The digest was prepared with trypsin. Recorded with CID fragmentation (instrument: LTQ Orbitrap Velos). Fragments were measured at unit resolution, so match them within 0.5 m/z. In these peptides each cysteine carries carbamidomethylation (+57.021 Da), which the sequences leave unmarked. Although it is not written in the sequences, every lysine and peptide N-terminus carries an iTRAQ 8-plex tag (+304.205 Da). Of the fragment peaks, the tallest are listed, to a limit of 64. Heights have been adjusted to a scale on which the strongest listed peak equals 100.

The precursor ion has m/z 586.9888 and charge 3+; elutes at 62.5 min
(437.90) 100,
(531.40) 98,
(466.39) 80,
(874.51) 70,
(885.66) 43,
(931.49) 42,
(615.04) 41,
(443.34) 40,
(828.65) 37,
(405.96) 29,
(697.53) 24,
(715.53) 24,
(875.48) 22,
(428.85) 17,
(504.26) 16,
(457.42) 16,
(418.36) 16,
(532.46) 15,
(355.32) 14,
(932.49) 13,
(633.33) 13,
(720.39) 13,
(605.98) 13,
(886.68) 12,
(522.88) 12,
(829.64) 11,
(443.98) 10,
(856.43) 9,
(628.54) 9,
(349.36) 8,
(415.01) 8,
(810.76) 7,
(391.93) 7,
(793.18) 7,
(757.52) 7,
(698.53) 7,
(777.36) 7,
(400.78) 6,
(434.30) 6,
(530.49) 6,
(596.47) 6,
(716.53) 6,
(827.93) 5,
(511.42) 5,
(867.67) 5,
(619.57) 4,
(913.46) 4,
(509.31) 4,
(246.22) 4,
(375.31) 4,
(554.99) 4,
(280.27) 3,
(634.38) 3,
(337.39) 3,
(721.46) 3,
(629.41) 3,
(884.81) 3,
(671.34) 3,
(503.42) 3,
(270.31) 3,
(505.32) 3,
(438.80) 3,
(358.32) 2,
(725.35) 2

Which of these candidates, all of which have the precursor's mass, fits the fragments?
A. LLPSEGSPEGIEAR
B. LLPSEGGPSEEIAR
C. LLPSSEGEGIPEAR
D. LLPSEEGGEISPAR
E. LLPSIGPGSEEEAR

E, peptide LLPSIGPGSEEEAR.

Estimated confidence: firm
Assignments:
y2	246.22
y3	375.31
y4	504.26
y5	633.33
y6	720.39
y7	777.36
y8	874.51
y8^2+	437.90
y9	931.49
y9^2+	466.39
y10^2+	522.88
y12^2+	615.04
y13^2+	671.34
b1	418.36
b2	531.40
b3	628.54
b4	715.53
b5	828.65
b6	885.66
b6^2+	443.34
b12^2+	757.52
b13^2+	793.18
y8-H2O	856.43
y8-H2O^2+	428.85
y9-H2O	913.46
y9-H2O^2+	457.42
y12-H2O^2+	605.98
b4-H2O	697.53
b6-H2O	867.67
a2	503.42
y4 isotope	505.32
b2 isotope	532.46
b3 isotope	629.41
y5 isotope	634.38
b4-H2O isotope	698.53
b4 isotope	716.53
y6 isotope	721.46
b5 isotope	829.64
y8 isotope	875.48
b6 isotope	886.68
y9 isotope	932.49